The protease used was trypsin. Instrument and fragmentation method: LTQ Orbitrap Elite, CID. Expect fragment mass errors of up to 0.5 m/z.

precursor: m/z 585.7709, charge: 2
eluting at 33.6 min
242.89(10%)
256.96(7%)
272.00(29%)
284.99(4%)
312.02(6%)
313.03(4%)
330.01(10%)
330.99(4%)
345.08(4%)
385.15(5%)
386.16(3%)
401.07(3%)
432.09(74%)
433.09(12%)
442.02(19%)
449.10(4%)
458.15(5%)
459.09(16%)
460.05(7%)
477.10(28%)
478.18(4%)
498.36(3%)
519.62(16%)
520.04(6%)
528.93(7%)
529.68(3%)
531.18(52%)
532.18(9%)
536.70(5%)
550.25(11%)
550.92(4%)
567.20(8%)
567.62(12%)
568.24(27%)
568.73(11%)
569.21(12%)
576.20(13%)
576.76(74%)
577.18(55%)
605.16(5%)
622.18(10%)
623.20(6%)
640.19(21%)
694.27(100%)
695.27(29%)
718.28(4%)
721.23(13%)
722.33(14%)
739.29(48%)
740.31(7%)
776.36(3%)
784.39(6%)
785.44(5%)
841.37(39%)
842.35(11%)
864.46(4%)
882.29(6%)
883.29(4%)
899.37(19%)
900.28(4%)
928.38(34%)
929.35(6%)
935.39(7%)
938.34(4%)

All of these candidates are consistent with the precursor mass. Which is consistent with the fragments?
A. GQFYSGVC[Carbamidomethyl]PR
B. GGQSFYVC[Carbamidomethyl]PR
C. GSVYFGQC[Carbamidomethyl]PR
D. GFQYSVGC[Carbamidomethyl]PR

B. Matched b and y ions per candidate: 6 for A, 13 for B, 4 for C and 4 for D.

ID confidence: 0.99
Fragment ions:
242.89: b3
272.00: y2
312.02: b4-H2O
330.01: b4
432.09: y3
433.09: y3+i
459.09: b5-H2O
477.10: b5
478.18: b5+i
531.18: y4
532.18: y4+i
576.76: parent-H2O^2
622.18: b6-H2O
640.19: b6
694.27: y5
695.27: y5+i
721.23: b7-H2O
722.33: b7-NH3
739.29: b7
740.31: b7+i
841.37: y6
842.35: y6+i
882.29: b8-NH3
883.29: b8-NH3+i
899.37: b8
900.28: b8+i
928.38: y7
929.35: y7+i